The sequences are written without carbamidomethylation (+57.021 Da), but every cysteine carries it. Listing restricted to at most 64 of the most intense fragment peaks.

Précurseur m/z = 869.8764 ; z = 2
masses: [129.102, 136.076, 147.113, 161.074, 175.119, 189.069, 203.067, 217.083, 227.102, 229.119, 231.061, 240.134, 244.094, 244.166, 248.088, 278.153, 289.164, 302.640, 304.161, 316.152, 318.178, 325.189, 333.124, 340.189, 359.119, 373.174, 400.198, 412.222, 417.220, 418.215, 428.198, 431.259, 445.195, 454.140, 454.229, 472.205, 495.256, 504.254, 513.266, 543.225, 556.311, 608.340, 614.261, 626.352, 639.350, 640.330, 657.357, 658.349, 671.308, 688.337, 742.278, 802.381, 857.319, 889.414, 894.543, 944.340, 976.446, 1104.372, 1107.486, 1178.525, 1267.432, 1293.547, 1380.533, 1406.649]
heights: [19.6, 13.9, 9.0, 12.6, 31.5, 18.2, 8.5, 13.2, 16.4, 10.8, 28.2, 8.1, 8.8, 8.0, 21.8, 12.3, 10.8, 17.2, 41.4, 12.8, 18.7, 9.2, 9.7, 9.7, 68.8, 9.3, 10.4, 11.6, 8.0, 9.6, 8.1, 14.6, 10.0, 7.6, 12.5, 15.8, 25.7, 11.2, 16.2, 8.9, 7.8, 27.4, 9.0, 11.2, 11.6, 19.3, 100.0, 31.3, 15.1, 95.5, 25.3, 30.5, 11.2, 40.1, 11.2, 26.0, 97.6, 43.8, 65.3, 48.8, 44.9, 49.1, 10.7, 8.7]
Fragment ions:
- y1, 175.119
- y2, 289.164
- y3, 417.220
- y4, 504.254
- y6, 688.337
- y7, 802.381
- y8, 889.414
- y9, 976.446
- y10, 1107.486
- y11, 1178.525
- y12, 1293.547
- y13, 1406.649
- b2, 189.069
- b4, 333.124
- y3-NH3, 400.198
- y6-NH3, 671.308
- b5-H2O, 428.198
- b6-H2O, 543.225
- b7-H2O, 614.261
- a2, 161.074
- internal-LD, 229.119
- internal-SLD, 316.152
- internal-GSLD, 373.174
Candidate: GMGSLDAMSSNPSSQNR
Estimated probability: 0.99
Modified residues: none
Theoretical neutral mass: 1737.7410 Da
Mass error: -1.6 ppm
Intensity explained: 43%
Bonds covered: 13 of 16
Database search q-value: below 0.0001
Measured neutral mass: 1737.738 Da
Order not shown by the fragments: G1-M2, G3-S4, P12-S13

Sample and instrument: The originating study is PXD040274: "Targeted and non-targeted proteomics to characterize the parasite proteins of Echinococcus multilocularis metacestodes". The origin of the sample is Echinococcus multilocularis. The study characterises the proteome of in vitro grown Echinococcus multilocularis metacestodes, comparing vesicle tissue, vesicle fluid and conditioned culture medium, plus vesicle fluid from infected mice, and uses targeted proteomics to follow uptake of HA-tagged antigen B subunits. Experimental condition: material: metacestode vesicle tissue; method: nanoLC C18, Q Exactive, data-dependent label-free. Proteolysis: trypsin. Fragmentation by HCD.